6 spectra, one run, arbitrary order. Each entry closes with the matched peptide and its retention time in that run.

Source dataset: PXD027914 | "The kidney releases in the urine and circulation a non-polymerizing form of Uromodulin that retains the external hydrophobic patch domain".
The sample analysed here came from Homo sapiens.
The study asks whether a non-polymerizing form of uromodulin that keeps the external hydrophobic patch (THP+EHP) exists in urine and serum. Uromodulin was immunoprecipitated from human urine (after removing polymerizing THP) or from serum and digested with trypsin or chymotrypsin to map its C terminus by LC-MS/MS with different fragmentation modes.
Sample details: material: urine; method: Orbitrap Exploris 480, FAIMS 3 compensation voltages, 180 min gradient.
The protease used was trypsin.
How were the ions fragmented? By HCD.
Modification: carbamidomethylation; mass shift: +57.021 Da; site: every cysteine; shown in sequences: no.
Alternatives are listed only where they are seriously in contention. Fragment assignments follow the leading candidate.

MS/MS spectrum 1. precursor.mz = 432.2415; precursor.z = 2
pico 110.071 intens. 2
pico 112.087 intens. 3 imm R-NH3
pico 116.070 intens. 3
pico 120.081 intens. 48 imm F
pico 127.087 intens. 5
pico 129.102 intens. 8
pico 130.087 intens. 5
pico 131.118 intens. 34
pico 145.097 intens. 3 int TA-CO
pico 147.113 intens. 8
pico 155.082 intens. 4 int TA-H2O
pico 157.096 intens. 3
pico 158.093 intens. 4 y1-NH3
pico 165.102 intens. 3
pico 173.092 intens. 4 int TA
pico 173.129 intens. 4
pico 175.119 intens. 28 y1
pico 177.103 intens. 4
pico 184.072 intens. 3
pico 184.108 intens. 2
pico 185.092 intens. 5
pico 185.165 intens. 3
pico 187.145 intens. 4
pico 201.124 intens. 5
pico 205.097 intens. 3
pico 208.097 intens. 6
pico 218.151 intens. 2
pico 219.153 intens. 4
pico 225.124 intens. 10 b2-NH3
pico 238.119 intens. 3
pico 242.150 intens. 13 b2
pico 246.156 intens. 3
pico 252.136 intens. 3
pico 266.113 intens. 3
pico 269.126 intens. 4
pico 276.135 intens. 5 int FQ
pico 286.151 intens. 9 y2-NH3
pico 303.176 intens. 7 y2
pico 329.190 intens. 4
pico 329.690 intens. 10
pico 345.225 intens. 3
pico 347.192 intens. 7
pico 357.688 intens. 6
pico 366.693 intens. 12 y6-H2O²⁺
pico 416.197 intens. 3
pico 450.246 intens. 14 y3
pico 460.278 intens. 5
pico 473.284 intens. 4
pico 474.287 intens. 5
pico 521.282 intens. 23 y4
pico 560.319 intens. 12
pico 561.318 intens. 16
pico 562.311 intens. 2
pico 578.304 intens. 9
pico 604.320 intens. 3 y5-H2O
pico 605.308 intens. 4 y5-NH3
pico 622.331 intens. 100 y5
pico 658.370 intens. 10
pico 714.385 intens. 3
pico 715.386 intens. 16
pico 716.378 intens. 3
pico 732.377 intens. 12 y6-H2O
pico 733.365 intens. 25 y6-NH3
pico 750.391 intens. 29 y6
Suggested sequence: IQTAFQR
How sure: confident
Alternatives: n/a
Recorded at 21.6 min

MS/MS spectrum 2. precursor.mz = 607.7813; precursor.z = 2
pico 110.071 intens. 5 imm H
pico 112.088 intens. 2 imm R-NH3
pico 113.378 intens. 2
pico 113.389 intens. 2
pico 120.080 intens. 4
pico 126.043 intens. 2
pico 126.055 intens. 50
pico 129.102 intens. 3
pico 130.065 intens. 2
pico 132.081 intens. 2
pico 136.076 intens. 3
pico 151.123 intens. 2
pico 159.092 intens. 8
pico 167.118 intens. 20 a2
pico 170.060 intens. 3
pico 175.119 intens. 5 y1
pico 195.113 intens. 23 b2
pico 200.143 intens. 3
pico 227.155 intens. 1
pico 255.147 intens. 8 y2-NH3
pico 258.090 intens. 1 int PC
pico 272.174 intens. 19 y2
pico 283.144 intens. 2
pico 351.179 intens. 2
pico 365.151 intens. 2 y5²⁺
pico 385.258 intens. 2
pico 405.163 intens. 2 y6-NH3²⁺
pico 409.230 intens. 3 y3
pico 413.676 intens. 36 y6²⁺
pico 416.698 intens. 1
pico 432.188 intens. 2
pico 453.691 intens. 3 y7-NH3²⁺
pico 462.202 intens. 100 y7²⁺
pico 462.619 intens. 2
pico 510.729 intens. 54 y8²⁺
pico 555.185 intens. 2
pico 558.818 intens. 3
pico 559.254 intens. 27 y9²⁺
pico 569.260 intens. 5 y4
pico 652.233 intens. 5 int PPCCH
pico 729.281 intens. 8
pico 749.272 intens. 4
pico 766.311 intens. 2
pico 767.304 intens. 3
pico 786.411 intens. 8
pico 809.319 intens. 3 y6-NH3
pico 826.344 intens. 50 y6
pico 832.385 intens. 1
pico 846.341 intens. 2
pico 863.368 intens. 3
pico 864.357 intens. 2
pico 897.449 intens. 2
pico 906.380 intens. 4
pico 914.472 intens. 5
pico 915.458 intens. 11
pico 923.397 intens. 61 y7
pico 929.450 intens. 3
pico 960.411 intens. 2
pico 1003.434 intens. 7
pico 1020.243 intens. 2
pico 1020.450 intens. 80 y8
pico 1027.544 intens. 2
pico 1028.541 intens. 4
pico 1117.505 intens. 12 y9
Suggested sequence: PPPPPCCHPR
How sure: confident
Alternatives: n/a
Recorded at 54.2 min

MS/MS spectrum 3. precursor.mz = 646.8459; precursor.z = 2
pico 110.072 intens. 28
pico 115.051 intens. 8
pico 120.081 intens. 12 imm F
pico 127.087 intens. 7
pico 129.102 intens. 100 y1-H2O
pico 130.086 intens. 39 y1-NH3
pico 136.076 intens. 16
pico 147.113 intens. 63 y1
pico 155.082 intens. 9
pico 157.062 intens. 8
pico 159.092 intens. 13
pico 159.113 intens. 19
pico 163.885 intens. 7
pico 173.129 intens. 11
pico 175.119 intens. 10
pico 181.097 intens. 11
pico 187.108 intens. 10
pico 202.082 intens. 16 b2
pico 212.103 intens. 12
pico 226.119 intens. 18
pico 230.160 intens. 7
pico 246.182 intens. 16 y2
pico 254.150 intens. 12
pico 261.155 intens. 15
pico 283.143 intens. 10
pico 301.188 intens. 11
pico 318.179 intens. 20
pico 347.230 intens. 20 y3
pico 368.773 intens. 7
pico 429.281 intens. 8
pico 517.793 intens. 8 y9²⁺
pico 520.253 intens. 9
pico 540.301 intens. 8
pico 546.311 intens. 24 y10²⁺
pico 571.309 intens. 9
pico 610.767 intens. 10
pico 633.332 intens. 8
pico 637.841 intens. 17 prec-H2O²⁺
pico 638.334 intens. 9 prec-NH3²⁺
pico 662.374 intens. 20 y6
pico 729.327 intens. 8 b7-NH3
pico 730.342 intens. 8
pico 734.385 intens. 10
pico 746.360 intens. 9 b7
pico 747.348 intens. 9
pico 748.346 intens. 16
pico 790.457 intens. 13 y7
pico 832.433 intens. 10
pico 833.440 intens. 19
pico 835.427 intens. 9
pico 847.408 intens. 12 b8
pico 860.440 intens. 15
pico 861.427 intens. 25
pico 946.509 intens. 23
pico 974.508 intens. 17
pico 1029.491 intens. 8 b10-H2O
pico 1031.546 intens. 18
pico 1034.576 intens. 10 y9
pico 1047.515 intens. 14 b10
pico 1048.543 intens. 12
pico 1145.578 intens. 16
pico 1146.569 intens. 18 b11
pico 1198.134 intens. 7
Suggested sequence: SNGPFKDTVTVK
How sure: confident
Alternatives: n/a
Recorded at 51.8 min

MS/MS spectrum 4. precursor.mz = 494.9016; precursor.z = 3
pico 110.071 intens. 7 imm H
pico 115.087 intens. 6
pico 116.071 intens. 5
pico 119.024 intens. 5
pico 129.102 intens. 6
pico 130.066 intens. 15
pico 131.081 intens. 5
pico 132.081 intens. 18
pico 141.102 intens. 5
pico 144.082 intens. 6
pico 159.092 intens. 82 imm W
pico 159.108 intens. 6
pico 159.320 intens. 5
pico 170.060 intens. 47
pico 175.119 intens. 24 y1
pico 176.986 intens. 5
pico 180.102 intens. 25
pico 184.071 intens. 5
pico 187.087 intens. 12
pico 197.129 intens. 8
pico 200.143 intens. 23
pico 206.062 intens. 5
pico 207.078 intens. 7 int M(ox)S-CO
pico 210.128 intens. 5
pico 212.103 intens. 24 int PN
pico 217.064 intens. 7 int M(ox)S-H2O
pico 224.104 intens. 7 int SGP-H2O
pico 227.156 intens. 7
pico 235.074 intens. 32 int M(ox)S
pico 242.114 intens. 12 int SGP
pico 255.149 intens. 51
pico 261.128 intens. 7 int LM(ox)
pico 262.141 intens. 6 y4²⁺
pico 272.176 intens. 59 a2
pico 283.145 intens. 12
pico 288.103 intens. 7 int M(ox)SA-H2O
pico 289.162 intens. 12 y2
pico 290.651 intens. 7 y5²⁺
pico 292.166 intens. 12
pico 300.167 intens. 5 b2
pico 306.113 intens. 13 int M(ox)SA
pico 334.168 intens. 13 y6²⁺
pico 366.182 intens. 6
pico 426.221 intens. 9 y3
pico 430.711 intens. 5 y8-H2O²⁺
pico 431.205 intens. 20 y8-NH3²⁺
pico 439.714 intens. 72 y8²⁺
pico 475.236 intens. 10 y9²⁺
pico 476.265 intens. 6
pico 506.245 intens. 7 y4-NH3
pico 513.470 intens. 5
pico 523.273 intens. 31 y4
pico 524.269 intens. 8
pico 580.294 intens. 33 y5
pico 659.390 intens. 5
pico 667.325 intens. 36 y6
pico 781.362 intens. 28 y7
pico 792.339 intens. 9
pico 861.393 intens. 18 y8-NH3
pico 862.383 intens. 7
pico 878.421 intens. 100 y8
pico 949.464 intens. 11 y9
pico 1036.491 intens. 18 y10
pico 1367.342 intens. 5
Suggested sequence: WLM(ox)SAPNSGPHNR
How sure: confident
Alternatives: n/a
Recorded at 19.8 min

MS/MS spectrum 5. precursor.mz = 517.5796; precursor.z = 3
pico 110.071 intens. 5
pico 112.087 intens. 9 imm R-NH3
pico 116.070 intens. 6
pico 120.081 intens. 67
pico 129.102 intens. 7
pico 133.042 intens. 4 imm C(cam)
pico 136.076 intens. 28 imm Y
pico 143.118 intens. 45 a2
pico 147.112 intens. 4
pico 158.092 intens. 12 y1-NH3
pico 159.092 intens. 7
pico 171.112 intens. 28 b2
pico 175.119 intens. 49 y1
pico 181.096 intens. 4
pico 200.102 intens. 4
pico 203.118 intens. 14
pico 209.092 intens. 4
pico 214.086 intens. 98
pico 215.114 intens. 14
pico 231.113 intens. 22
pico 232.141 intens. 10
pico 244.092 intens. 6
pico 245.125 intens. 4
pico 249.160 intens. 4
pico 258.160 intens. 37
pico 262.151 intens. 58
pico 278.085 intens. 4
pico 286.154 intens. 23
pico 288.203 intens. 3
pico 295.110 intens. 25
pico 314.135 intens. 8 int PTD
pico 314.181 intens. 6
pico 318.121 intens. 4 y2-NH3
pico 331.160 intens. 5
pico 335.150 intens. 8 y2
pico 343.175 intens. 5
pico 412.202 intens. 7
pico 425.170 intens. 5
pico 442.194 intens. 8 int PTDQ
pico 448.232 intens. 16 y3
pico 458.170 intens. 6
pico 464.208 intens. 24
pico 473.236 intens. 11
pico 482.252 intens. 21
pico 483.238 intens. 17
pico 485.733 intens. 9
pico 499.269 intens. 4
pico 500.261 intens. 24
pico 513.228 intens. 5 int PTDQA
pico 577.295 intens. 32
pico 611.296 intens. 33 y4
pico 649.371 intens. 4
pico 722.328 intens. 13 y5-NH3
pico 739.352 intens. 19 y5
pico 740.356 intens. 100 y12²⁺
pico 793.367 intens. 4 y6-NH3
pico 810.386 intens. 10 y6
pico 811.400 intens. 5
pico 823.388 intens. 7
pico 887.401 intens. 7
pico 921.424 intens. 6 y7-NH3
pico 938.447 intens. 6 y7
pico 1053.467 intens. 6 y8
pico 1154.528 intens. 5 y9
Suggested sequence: AVEPTDQAQYLCR
How sure: confident
Alternatives: n/a
Recorded at 44.4 min

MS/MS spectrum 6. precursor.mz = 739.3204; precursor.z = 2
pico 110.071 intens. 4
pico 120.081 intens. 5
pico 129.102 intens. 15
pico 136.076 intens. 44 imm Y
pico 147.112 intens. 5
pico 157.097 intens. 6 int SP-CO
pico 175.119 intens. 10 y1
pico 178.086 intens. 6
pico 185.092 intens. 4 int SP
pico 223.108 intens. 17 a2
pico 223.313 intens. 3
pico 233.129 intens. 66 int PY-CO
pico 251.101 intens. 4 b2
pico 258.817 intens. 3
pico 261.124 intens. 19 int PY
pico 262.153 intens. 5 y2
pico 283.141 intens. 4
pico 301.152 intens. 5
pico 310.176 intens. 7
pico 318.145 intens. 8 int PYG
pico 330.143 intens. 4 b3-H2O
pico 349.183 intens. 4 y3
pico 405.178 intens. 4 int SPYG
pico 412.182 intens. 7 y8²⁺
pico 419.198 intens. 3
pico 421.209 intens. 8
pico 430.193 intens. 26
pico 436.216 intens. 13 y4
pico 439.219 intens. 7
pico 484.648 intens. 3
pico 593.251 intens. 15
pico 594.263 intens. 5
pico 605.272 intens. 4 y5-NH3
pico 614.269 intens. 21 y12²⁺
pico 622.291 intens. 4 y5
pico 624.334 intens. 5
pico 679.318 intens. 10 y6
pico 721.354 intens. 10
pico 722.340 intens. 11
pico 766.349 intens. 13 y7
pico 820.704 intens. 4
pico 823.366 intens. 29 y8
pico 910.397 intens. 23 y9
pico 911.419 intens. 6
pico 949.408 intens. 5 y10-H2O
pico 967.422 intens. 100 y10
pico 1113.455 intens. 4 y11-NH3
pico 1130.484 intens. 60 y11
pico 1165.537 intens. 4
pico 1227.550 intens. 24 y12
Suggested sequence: YSPYGSGSGWSSSR
How sure: confident
Alternatives: n/a
Recorded at 36.9 min